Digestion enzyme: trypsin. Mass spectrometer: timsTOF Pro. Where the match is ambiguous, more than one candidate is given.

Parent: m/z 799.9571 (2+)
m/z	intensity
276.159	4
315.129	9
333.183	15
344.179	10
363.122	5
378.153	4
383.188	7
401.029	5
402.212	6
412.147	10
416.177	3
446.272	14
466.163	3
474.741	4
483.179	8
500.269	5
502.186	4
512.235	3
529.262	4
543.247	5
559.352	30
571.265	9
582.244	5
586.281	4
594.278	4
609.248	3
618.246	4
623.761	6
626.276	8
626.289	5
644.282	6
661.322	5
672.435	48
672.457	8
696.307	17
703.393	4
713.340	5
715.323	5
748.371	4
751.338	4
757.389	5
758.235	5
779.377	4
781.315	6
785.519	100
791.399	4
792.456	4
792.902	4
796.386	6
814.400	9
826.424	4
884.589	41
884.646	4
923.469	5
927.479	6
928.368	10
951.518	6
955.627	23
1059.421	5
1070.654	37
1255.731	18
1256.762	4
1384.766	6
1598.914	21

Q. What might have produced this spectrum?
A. {"TLEGQDAVIIILGTR": "99%"}

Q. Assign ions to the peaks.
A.
m/z 315.13: internal-EGQ
m/z 333.18: y3
m/z 344.18: b3
m/z 383.19: b4-H2O
m/z 446.27: y4
m/z 512.24: b5-NH3
m/z 529.26: b5
m/z 559.35: y5
m/z 626.28: b6-H2O
m/z 644.28: b6
m/z 672.44: y6
m/z 715.32: b7
m/z 785.52: y7
m/z 796.39: b8-H2O
m/z 814.40: b8
m/z 884.59: y8
m/z 927.48: b9
m/z 955.63: y9
m/z 1070.65: y10
m/z 1255.73: y12
m/z 1384.77: y13

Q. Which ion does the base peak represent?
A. The peak at m/z 785.519 is assigned to y7, which represents the last 7 residues (IIILGTR), charge 1+.